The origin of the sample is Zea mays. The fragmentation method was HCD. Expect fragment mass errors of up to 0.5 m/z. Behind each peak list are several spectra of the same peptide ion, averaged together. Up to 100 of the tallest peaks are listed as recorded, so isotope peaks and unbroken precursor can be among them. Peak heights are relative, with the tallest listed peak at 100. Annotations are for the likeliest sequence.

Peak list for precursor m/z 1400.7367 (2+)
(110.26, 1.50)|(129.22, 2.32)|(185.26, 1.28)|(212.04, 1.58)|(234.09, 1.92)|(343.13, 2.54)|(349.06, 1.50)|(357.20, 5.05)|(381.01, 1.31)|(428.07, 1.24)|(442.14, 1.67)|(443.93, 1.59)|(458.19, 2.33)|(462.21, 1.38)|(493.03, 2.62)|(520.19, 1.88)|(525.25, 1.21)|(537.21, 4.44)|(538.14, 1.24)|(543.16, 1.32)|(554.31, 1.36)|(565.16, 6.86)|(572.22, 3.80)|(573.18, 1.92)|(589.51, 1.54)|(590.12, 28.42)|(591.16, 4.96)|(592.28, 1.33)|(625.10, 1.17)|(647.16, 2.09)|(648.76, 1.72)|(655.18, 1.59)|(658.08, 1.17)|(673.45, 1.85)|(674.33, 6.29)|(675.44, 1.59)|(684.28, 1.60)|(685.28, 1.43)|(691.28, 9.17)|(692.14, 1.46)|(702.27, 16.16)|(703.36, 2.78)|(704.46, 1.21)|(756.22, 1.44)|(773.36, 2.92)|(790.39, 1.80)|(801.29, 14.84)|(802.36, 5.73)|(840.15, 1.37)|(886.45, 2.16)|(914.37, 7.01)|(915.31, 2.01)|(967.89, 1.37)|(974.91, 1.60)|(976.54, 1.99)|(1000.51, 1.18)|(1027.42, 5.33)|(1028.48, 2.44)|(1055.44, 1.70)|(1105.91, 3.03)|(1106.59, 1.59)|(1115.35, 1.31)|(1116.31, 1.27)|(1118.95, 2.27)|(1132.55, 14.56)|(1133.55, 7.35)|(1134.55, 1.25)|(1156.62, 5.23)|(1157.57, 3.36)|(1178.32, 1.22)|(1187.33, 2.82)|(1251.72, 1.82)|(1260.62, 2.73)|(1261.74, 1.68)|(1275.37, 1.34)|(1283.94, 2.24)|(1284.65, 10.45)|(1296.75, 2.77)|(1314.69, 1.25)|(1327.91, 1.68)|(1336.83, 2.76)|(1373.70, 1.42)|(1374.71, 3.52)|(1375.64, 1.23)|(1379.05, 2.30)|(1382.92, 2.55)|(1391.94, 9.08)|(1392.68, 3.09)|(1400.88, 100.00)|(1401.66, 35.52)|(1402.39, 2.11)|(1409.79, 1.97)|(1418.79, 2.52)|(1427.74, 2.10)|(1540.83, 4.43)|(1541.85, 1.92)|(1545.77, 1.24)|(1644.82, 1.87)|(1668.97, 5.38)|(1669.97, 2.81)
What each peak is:
mz,ion
185.26,b(2)
234.09,y(2)
349.06,y(3)
428.07,b(4)
493.03,y(5)
537.21,a(5)
565.16,b(5)
572.22,y(6)-18
590.12,y(6)
591.16,y(6) isotope
684.28,b(6)-18
691.28,y(7)
692.14,y(7) isotope
702.27,b(6)
703.36,b(6) isotope
790.39,y(8)
801.29,b(7)
802.36,b(7) isotope
886.45,a(8)
914.37,b(8)
915.31,b(8) isotope
1000.51,y(19)^2+
1027.42,b(9)
1028.48,b(9) isotope
1115.35,y(11)-17
1118.95,y(21)^2+
1132.55,y(11)
1133.55,y(11) isotope
1156.62,b(10)
1157.57,b(10) isotope
1187.33,y(22)^2+
1251.72,y(23)^2+
1260.62,y(12)
1261.74,y(12) isotope
1284.65,b(24)^2+
1296.75,b(12)-18
1314.69,b(12)
1373.70,y(13)
1391.94,parent-18^2+
1392.68,parent-17^2+
1409.79,b(13)-18
1427.74,b(13)
1540.83,b(14)
1541.85,b(14) isotope
1644.82,y(16)
1668.97,b(15)
1669.97,b(15) isotope
ID: ALNEHHVLLEGTLLKPNMVTPGSDSK
Reliability: high
Modified residues: none
Bond coverage: 19 of 25
Protein match: Fructose-bisphosphate aldolase, cytoplasmic isozyme (P08440)
Position in protein: 211-236
Species: Zea mays